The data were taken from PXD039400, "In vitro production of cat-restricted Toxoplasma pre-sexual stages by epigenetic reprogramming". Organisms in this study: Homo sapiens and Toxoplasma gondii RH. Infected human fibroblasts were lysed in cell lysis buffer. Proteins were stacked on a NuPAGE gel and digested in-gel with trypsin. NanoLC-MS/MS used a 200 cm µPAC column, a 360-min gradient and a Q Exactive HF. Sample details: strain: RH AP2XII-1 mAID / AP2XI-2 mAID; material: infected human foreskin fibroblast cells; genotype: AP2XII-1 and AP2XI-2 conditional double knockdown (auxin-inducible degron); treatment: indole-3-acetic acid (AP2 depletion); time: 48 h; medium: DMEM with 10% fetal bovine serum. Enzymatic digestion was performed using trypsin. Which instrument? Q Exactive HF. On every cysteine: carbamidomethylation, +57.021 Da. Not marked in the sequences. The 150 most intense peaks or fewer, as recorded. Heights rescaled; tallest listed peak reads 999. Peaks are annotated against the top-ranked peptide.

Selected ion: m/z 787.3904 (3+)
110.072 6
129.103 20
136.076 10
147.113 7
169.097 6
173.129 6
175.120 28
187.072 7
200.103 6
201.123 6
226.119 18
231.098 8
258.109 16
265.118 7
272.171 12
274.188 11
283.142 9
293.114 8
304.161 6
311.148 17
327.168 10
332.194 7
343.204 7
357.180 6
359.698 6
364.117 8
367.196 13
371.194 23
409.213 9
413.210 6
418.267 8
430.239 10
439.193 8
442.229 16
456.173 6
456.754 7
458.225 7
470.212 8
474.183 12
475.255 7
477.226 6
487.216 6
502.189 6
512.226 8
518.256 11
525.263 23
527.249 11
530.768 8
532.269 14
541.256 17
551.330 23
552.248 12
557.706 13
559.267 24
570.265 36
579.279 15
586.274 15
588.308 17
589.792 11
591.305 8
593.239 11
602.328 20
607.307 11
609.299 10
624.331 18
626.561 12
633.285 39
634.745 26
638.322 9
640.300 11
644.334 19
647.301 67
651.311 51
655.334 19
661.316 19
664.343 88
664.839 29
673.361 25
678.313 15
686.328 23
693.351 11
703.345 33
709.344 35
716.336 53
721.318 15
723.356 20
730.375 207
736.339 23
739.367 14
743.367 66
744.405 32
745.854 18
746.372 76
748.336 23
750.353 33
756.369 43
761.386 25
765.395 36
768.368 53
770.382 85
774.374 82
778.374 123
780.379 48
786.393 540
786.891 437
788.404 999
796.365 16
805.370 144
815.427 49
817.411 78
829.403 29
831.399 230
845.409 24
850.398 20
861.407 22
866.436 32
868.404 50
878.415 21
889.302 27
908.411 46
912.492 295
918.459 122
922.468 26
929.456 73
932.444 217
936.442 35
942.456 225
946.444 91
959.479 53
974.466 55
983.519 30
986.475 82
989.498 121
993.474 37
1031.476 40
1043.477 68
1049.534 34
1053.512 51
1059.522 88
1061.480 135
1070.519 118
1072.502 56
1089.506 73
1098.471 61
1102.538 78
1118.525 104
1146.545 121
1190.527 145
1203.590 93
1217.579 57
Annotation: 912.492 b_9-H2O, 831.399 y_8, 932.444 y_9, 1203.590 b_12, 774.374 y_7, 1043.477 y_10-NH3, 651.311 y_13(2+), 756.369 y_7-H2O, 993.474 b_20(2+), 570.265 y_11-H2O(2+), 765.395 b_15(2+), 175.120 y_1, 878.415 b_18-NH3(2+), 588.308 y_5, 579.279 y_11(2+), 327.168 int PQT, 430.239 b_8(2+), 409.213 b_4-H2O, 283.142 int GPQ, 456.754 b_9-H2O(2+), 304.161 y_2, 110.072 immonium H
Potential peptides:
* LPESVHPVAESGPQTGGENVAER	0.90
Chemical formula: C99H158N30O37; Bonds covered: 10 of 22; From protein: MORN repeat-containing protein (BN1205_010980, V5B1M5); Location: 460-482
Another precursor seems to contribute: DAAQEDEAIDEDVR (2+), giving 187.072 b_2, 258.109 b_3, 274.188 y_2, 518.256 y_4, 633.285 y_5, 746.372 y_6, 817.411 y_7, 946.444 y_8, 1061.480 y_9